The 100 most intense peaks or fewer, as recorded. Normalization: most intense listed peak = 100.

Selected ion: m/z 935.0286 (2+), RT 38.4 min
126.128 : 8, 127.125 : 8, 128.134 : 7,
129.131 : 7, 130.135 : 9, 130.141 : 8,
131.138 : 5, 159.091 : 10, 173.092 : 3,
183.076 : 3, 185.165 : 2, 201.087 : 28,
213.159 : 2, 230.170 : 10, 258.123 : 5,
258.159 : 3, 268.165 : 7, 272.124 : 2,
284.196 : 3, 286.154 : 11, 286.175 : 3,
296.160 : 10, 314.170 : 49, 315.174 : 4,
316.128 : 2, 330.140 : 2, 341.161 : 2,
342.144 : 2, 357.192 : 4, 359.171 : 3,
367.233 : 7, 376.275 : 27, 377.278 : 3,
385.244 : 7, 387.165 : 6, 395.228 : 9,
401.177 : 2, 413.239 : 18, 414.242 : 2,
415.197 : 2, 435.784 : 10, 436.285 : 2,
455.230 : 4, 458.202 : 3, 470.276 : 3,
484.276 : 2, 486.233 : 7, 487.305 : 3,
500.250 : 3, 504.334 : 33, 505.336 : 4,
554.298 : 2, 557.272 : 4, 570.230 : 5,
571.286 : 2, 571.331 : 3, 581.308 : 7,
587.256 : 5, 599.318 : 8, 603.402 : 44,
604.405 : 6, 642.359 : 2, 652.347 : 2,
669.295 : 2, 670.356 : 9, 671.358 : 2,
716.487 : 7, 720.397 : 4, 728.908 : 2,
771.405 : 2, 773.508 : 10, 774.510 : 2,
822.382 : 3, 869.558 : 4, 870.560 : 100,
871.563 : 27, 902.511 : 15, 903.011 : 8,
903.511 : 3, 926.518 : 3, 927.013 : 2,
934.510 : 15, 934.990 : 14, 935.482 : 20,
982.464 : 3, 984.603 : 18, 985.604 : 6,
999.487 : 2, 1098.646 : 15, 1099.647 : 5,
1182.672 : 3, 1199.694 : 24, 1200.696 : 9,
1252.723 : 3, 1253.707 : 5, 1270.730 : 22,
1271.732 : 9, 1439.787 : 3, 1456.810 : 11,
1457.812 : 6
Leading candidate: EAIVWATNNPGIVQK[+229.1629]
Confidence: very strong
Runners-up: -
Matched intensity: 83%; Backbone bonds with an ion: 13 of 14; Organism: Oceanidesulfovibrio marinus; Residues whose order the peaks leave open: E1-A2
Fragment matches: reporter = 126.128, reporter = 127.125, reporter = 128.134, reporter = 129.131, reporter = 130.135, reporter = 130.141, reporter = 131.138, immonium W = 159.091, a2+ = 173.092, b2-H2O+ = 183.076, int. IV-CO = 185.165, b2+ = 201.087, int. IV = 213.159, intact tag = 230.170, int. WA = 258.123, int. VW-CO = 258.159, int. PGI = 268.165, int. AIV = 284.196, int. VW = 286.154, a3+ = 286.175, b3-H2O+ = 296.160, b3+ = 314.170, b3+ M+1 = 315.174, int. TNN = 330.140, int. WAT-H2O = 341.161, int. VWA = 357.192, int. WAT = 359.171, int. PGIV = 367.233, y1+ = 376.275, y1+ M+1 = 377.278, a4+ = 385.244, b4-H2O+ = 395.228, int. ATNN = 401.177, b4+ = 413.239, b4+ M+1 = 414.242, int. AIVW = 470.276, y2-NH3+ = 487.305, y2+ = 504.334, y2+ M+1 = 505.336, b5-H2O+ = 581.308, b5+ = 599.318, y3+ = 603.402, y3+ M+1 = 604.405, a6+ = 642.359, b6-H2O+ = 652.347, b6+ = 670.356, b6+ M+1 = 671.358, y4+ = 716.487, y11-NH3++ = 720.397, y11++ = 728.908, b7+ = 771.405, y5+ = 773.508, y5+ M+1 = 774.510, y6+ = 870.560, y6+ M+1 = 871.563, parent-NH3++ = 926.518, parent-NH3++ M+1 = 927.013, b9-NH3+ = 982.464, y7+ = 984.603, y7+ M+1 = 985.604, b9+ = 999.487, y8+ = 1098.646, y8+ M+1 = 1099.647, y9-NH3+ = 1182.672, y9+ = 1199.694, y9+ M+1 = 1200.696, y10-H2O+ = 1252.723, y10-NH3+ = 1253.707, y10+ = 1270.730, y10+ M+1 = 1271.732, y11-NH3+ = 1439.787, y11+ = 1456.810, y11+ M+1 = 1457.812

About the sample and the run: Origin (species): Oceanidesulfovibrio marinus. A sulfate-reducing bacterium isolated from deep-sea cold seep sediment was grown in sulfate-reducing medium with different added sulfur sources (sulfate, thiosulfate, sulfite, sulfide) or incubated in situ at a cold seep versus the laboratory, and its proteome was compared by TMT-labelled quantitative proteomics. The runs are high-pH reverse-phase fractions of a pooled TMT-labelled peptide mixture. Sample conditions: run type: fraction series; strain: CS1; material: cells. Digestion of the proteins employed trypsin. MS2 spectra: HCD, acquired on Q Exactive Plus.